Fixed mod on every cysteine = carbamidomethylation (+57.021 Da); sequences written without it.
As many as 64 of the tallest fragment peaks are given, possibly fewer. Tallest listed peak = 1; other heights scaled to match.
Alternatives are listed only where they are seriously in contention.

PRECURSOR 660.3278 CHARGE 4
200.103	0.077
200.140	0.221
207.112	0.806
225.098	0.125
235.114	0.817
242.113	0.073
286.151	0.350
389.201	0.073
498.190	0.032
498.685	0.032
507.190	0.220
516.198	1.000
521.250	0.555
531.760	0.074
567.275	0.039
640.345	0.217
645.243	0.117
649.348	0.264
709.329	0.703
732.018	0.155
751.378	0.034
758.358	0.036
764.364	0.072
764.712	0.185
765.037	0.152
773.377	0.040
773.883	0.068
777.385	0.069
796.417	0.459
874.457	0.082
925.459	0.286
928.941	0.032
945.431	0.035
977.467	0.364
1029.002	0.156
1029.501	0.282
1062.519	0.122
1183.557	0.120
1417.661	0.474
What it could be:
- AYIPHSLSSHKPEEHEFKGAMSR: confident
Mods: none
Chemical formula: C116H176N34O35S
Monoisotopic mass: 2637.2758 Da
Precursor mass error: +2.4 ppm
Explained intensity: 52%
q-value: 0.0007
Peak labels: y5 at 521.250, y6 at 649.348, y7 at 796.417, y8 at 925.459, y9 at 1062.519, y9 2+ at 531.760, y12 at 1417.661, y12 2+ at 709.329, y13 2+ at 773.377, y16 2+ at 928.941, y18 2+ at 1029.002, y19 3+ at 732.018, y20 3+ at 764.364, a2 at 207.112, int(HS) at 225.098, y13 2+ 13C at 773.883, y18 2+ 13C at 1029.501

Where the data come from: Species of origin: Arabidopsis thaliana. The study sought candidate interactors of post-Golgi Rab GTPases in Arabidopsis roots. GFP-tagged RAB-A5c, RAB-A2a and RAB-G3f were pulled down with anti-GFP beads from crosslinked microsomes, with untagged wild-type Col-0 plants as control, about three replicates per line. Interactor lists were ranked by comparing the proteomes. Sample details: strain: Col-0; material: roots; treatment: naphthyl acetic acid; dose: 5 µM; time: 3 days after treatment (17 days growth); medium: 0.3x Murashige and Skoog, 1% sucrose, liquid; extract: anti-GFP co-immunoprecipitation of crosslinked microsomes. Proteolytic enzyme: trypsin. Acquired on Q Exactive.